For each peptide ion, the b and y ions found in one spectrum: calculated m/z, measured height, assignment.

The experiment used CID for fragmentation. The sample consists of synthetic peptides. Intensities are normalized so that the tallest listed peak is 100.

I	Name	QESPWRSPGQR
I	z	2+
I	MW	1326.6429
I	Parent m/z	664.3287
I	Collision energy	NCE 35
MZ  Rel. Int. %  label
535.778  100  y9 2+
544.284  16  y5
457.252  11  y4
1153.538  8  b10
492.262  7  y8 2+
784.374  5  b6
871.406  4  b7
577.273  2  b10 2+
600.299  2  y10 2+
258.108  2  b2
345.140  1  b3
1070.549  1  y9
1025.480  1  b9
443.736  1  y7 2+
628.273  1  b5
983.517  1  y8
350.696  1  y6 2+
360.199  1  y3
513.244  1  b9 2+
700.385  1  y6
303.178  1  y2
442.193  1  b4
968.458  1  b8
886.464  1  y7
1199.592  1  y10
$$$$

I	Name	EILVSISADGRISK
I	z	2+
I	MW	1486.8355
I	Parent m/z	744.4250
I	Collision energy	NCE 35
MZ  Rel. Int. %  label
1033.564  100  y10
833.448  93  y8
560.352  65  y5
623.362  49  y12 2+
946.532  35  y9
679.904  25  y13 2+
356.218  22  b3
675.378  22  y6
1132.632  20  y11
566.820  20  y11 2+
1141.621  15  b11
1254.705  13  b12
243.134  13  b2
517.285  12  y10 2+
1341.737  12  b13
542.318  11  b5
928.499  11  b9
455.286  9  b4
671.372  9  b13 2+
1245.716  9  y12
1358.800  6  y13
655.403  6  b6
234.145  5  y2
503.330  5  y4
473.769  5  y9 2+
571.314  4  b11 2+
985.520  4  b10
417.227  4  y8 2+
347.229  4  y3
813.472  2  b8
$$$$

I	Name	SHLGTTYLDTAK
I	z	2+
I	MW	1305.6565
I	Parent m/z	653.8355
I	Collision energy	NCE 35
MZ  Rel. Int. %  label
969.489  100  y9
1082.573  94  y10
225.098  42  b2
338.182  40  b3
811.420  14  y7
988.473  13  b9
610.320  11  y11 2+
912.467  11  y8
319.198  8  y3
710.372  7  y6
434.225  5  y4
873.446  5  b8
1160.558  4  b11
496.251  4  b5
395.204  4  b4
760.362  3  b7
1089.521  3  b10
547.309  3  y5
597.299  3  b6
545.264  1  b10 2+
218.150  1  y2
580.783  1  b11 2+
541.790  1  y10 2+
406.213  1  y7 2+
355.690  1  y6 2+
299.153  1  b6 2+
456.737  1  y8 2+
1219.632  1  y11
485.248  1  y9 2+
437.227  1  b8 2+
$$$$

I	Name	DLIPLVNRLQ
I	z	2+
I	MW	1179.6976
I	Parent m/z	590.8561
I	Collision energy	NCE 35
MZ  Rel. Int. %  label
839.510  100  y7
420.259  81  y7 2+
342.202  19  b3
476.801  16  y8 2+
229.118  10  b2
530.305  9  y4
1034.636  8  b9
629.373  7  y5
651.408  6  b6
552.339  3  b5
921.552  3  b8
517.821  3  b9 2+
742.457  3  y6
533.343  2  y9 2+
260.160  2  y2
416.262  1  y3
461.279  1  b8 2+
765.451  1  b7
952.594  1  y8
439.255  1  b4
315.190  1  y5 2+
1065.678  1  y9
$$$$

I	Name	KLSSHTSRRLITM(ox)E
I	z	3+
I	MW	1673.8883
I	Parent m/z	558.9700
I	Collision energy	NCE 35
MZ  Rel. Int. %  label
773.904  100  y13 2+
717.362  92  y12 2+
764.425  21  b13 2+
673.846  7  y11 2+
553.309  4  b5
630.330  4  y10 2+
640.383  4  b11 2+
509.228  2  y4
511.277  2  y8 2+
396.144  2  y3
242.186  2  b2
371.198  1  b7 2+
622.312  1  y5
449.249  1  b8 2+
467.761  1  y7 2+
295.096  1  y2
583.841  1  b10 2+
741.389  1  b7
329.218  1  b3
277.158  1  b5 2+
561.800  1  y9 2+
1021.546  1  y8
416.250  1  b4
934.514  1  y7
1122.594  1  y9
897.490  1  b8
165.113  1  b3 2+
1166.675  1  b10
$$$$

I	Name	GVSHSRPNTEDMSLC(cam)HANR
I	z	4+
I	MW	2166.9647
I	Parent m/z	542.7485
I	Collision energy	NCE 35
MZ  Rel. Int. %  label
671.299  100  y17 3+
596.602  48  y15 3+
657.289  32  y5
497.258  27  y4
642.288  24  y16 3+
699.807  18  b13 2+
590.771  16  b11 2+
656.291  16  b12 2+
533.257  16  b10 2+
360.199  14  y3
603.598  11  b16 3+
515.558  11  y13 3+
770.373  10  y6
665.292  9  b18 3+
329.148  8  y5 2+
836.364  8  b15 2+
756.349  7  b14 2+
249.133  7  y4 2+
385.690  5  y6 2+
567.591  5  y14 3+
627.277  5  b17 3+
429.206  4  y7 2+
552.240  4  y9 2+
894.399  4  y15 2+
468.220  3  b5
772.833  3  y13 2+
857.405  3  y7
667.285  3  y11 2+
289.162  3  y2
381.188  3  b4
312.664  3  b6 2+
361.191  3  b7 2+
466.874  3  b13 3+
624.321  2  b6
244.129  2  b3
175.119  2  y1
616.761  2  y10 2+
724.306  2  y12 2+
483.207  2  y12 3+
704.322  2  y18 3+
330.153  2  y8 3+
157.097  1  b2
721.374  1  b7
988.445  1  y8
394.183  1  b11 3+
368.496  1  y9 3+
418.212  1  b8 2+
1103.472  1  y9
286.473  1  y7 3+
241.130  1  b7 3+
850.883  1  y14 2+
936.465  1  b9
257.462  1  y6 3+
1180.534  1  b11
279.144  1  b8 3+
191.098  1  b4 2+
1006.445  1  y17 2+
835.417  1  b8
1065.507  1  b10
904.894  1  b16 2+
940.412  1  b17 2+
166.424  1  y4 3+
1055.979  1  y18 2+
1398.607  1  b13
997.434  1  b18 2+
1511.691  1  b14
$$$$

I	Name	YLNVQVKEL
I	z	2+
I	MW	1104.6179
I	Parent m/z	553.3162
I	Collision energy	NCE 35
MZ  Rel. Int. %  label
487.769  100  b8 2+
488.308  100  y4
829.478  96  y7
389.239  53  y3
616.366  42  y5
717.393  41  b6
974.531  32  b8
277.155  27  b2
715.435  25  y6
391.198  25  b3
490.266  23  b4
845.488  22  b7
618.325  15  b5
261.145  9  y2
942.562  4  y8
415.243  3  y7 2+
471.785  2  y8 2+
423.248  2  b7 2+
358.221  1  y6 2+
$$$$

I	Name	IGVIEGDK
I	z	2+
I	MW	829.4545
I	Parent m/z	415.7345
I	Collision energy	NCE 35
MZ  Rel. Int. %  label
717.378  100  y7
561.288  93  y5
660.356  71  y6
448.204  35  y4
171.113  29  b2
270.181  27  b3
319.161  17  y3
330.682  15  y6 2+
383.265  8  b4
512.308  5  b5
684.356  4  b7
147.113  2  y1
262.140  1  y2
359.193  1  y7 2+
569.329  1  b6
281.148  1  y5 2+
224.606  1  y4 2+
$$$$

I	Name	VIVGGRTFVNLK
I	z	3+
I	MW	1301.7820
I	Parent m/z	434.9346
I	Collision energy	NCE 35
MZ  Rel. Int. %  label
545.822  100  y10 2+
213.160  15  b2
496.288  11  y9 2+
602.364  8  y11 2+
415.748  4  b8 2+
426.271  4  b5
342.214  3  b7 2+
467.777  3  y8 2+
473.308  3  y4
312.228  2  b3
522.303  1  b10 2+
147.113  1  y1
369.250  1  b4
465.282  1  b9 2+
260.197  1  y2
361.216  1  y6 2+
374.240  1  y3
721.424  1  y6
291.690  1  b6 2+
683.420  1  b7
620.377  1  y5
237.158  1  y4 2+
439.266  1  y7 2+
934.547  1  y8
830.488  1  b8
929.557  1  b9
877.525  1  y7
$$$$

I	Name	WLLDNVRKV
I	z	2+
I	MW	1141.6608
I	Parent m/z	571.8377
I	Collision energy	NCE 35
MZ  Rel. Int. %  label
843.505  100  y7
730.421  39  y6
300.171  36  b2
615.394  34  y5
422.256  34  y7 2+
513.298  26  b8 2+
478.798  25  y8 2+
528.282  18  b4
402.282  10  y3
897.494  9  b7
413.255  9  b3
501.351  7  y4
956.589  7  y8
308.200  4  y5 2+
246.181  4  y2
642.325  2  b5
741.393  2  b6
251.179  1  y4 2+
1025.589  1  b8
449.251  1  b7 2+
$$$$